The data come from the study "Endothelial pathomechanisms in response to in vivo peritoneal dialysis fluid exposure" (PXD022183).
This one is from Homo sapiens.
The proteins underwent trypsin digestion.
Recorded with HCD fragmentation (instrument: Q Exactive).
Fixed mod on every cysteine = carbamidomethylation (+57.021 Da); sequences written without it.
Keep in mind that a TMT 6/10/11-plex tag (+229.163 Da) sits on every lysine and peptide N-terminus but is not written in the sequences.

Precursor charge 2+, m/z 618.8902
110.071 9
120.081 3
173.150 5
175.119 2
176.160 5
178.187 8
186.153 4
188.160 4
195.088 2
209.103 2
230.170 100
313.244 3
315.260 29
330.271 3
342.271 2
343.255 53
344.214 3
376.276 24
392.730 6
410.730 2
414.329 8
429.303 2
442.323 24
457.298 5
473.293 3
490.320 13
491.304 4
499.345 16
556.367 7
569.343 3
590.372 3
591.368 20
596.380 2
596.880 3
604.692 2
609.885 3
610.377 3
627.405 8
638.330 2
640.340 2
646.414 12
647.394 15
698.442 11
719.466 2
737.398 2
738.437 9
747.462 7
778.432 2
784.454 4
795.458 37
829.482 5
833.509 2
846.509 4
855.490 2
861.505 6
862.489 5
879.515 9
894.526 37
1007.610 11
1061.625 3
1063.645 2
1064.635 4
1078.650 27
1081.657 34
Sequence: IVGTFNK
Assignment confidence: 0.50
Other possibilities: IVGFTNK (confidence 0.35)
The order of two neighbouring residues is in doubt.
Neutral mass: 1235.766 Da
Identified fragments (best match):
m/z 120.081: F immonium
m/z 230.170: whole tag
m/z 315.260: a1+
m/z 343.255: b1+
m/z 376.276: y1+
m/z 414.329: a2+
m/z 442.323: b2+
m/z 473.293: y2-NH3+
m/z 490.320: y2+
m/z 499.345: b3+
m/z 609.885: p-H2O++
m/z 610.377: p-NH3++
m/z 719.466: a5+
m/z 738.437: y4+
m/z 747.462: b5+
m/z 778.432: y5-NH3+
m/z 795.458: y5+
m/z 833.509: a6+
m/z 861.505: b6+
m/z 894.526: y6+